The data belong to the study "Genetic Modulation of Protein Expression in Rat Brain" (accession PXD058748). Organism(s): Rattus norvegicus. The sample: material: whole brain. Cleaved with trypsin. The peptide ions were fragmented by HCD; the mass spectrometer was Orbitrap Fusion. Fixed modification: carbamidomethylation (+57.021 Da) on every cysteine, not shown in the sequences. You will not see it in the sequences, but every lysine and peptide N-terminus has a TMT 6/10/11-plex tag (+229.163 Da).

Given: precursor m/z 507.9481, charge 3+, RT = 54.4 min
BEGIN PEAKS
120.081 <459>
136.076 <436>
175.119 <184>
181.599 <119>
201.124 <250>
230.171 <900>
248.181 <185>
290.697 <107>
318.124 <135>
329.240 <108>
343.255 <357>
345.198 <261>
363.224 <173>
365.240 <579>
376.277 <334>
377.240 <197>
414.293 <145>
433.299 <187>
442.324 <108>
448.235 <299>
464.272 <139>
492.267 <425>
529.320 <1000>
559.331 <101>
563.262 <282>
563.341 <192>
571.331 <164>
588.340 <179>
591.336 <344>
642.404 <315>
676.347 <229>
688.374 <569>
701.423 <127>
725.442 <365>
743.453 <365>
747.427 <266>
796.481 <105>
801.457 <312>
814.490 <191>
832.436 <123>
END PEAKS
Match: DFVVGVLDLCR
Match confidence: near certain, 99%
Runners-up: nothing close
Mods: only the fixed ones
Share of listed intensity explained: 37%
Backbone bonds with an ion: 9 of 10
Residues whose order the peaks leave open: L9-C10
Explained peaks: 120.081 (imm. F); 175.119 (y1); 230.171 (cleaved tag); 318.124 (y2-NH3); 345.198 (b1); 448.235 (y3); 464.272 (a2); 492.267 (b2); 563.262 (y4); 563.341 (a3); 591.336 (b3); 676.347 (y5); 747.427 (b5); 832.436 (y7)